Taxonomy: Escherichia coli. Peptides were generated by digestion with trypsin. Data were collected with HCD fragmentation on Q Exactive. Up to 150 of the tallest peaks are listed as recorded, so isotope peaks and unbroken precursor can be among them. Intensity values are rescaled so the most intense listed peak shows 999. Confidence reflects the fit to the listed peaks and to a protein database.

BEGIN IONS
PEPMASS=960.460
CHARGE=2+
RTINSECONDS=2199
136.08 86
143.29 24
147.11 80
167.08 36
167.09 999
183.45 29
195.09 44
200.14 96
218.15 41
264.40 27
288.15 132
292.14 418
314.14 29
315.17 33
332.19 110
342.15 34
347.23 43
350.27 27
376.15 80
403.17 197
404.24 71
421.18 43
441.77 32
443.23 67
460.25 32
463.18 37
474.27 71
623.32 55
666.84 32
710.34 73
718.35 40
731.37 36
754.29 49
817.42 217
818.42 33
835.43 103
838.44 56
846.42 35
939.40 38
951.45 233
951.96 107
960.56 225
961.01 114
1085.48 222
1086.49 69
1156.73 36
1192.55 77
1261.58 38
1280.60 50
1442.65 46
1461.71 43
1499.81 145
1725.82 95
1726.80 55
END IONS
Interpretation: H[+57.0215]PEITTVPYDSYQNAK - moderate, 65% / [+57.0215]-HPEITTVPYDSYQNAK - very low, 20%
Positional isomers that this scan does not fully resolve.
Observed mass: 1918.905 Da
Annotated peaks (first sequence): 167.09 = a1, 292.14 = b2, 951.45 = precursor-H2O++, 1085.48 = y9, 817.42 = b7-H2O, 403.17 = b3-H2O, 332.19 = y3, 835.43 = b7, 200.14 = y2-H2O, 1725.82 = y15, 136.08 = Imm-Y, 376.15 = int. PYD, 147.11 = y1, 1192.55 = b10-H2O, 710.34 = y6, 1086.49 = y9 M+1, 443.23 = y4-NH3, 1442.65 = b12-H2O, 421.18 = b3, 218.15 = y2, 718.35 = b6-H2O, 463.18 = int. PYDS, 818.42 = b7-H2O M+1, 315.17 = y3-NH3, 460.25 = y4, 314.14 = int. QNA